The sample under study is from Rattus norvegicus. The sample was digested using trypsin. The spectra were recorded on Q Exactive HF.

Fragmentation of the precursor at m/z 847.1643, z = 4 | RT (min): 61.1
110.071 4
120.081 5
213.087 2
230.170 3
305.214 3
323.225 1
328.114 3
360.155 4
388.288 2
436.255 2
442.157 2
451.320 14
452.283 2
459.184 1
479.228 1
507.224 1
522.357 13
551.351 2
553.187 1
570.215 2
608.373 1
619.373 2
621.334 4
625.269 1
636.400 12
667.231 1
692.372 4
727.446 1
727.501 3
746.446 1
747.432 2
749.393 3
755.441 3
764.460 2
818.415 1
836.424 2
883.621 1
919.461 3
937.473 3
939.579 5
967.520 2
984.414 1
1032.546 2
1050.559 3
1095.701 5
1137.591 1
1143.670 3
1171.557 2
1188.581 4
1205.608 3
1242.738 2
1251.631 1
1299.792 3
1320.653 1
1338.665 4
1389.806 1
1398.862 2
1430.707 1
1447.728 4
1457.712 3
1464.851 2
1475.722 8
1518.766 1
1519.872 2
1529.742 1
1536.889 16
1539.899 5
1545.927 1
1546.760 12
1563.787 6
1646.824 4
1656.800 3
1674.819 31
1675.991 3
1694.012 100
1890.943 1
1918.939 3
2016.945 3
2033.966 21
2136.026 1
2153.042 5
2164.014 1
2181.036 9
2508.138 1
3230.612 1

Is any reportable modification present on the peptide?
Yes. Mods: a TMTpro tag on the N-terminus and a TMTpro tag on K26.

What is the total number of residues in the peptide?
It contains 26 residues.

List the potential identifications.
[TMTpro]-MGQAGSTISNSHAQPFDFPDDNQNAK[TMTpro] (near certain, 99%)

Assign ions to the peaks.
110.071: immonium H; 120.081: immonium F; 213.087: int PD; 305.214: whole tag; 328.114: int PDD; 360.155: int PFD; 436.255: b(1); 442.157: int PDDN; 451.320: y(1); 507.224: int PFDF; 522.357: y(2); 570.215: int PDDNQ; 619.373: y(3)-NH3; 621.334: b(3); 636.400: y(3); 692.372: b(4); 746.446: y(4)-H2O; 747.432: y(4)-NH3; 749.393: b(5); 764.460: y(4); 818.415: b(6)-H2O; 836.424: b(6); 919.461: b(7)-H2O; 937.473: b(7); 1032.546: b(8)-H2O; 1050.559: b(8); 1137.591: b(9); 1188.581: y(8)-NH3; 1205.608: y(8); 1251.631: b(10); 1320.653: b(11)-H2O; 1338.665: b(11); 1447.728: a(12); 1457.712: b(12)-H2O; 1475.722: b(12); 1518.766: a(13); 1529.742: b(13)-NH3; 1546.760: b(13); 1646.824: a(14); 1656.800: b(14)-H2O; 1674.819: b(14); 1890.943: a(16); 1918.939: b(16); 2016.945: b(17)-NH3; 2033.966: b(17); 2153.042: a(18); 2164.014: b(18)-NH3; 2181.036: b(18); 2508.138: b(21)